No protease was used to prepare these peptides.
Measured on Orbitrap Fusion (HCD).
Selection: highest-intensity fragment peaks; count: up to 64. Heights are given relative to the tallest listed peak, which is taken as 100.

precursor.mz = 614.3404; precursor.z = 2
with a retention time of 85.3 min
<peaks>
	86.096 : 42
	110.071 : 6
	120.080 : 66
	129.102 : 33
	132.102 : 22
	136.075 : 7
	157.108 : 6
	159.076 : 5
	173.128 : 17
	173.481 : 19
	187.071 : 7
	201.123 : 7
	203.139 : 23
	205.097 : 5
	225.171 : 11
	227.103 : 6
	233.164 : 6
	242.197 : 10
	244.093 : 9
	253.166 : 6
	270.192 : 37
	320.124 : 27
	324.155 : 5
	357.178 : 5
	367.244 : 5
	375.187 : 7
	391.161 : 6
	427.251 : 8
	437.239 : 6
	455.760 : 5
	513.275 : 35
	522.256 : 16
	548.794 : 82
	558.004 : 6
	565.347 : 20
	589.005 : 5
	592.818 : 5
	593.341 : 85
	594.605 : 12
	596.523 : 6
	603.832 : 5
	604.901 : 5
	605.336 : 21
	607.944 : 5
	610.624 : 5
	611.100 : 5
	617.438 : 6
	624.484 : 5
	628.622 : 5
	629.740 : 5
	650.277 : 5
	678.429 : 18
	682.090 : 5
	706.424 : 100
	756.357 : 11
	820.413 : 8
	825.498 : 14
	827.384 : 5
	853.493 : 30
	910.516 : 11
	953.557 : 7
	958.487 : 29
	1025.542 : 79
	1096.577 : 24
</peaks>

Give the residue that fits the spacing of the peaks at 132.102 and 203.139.
For a gap of 71.037, the match is alanine (A), with residue mass 71.037.

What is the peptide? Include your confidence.
RLPPEIFGDAL (near certain, 99%)

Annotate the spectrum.
* 706.424 = b6
* 593.341 = b5
* 548.794 = b10++
* 1025.542 = b9
* 120.080 = Imm-F
* 86.096 = Imm-L/I
* 270.192 = b2
* 513.275 = b9++
* 853.493 = b7
* 958.487 = y9
* 320.124 = internal FGD
* 1096.577 = b10
* 203.139 = y2
* 132.102 = y1
* 605.336 = prec-H2O++
* 565.347 = a5
* 678.429 = a6
* 522.256 = y5
* 825.498 = a7
* 910.516 = b8
* 242.197 = a2
* 244.093 = internal GDA
* 427.251 = b7++
* 187.071 = internal DA
* 375.187 = y4
* 253.166 = b2-NH3
* 437.239 = internal LPPE
* 391.161 = internal FGDA
* 227.103 = internal PE
* 324.155 = internal PPE
* 357.178 = y4-H2O
* 159.076 = internal DA-CO
* 455.760 = b8++
* 205.097 = internal FG
* 367.244 = b3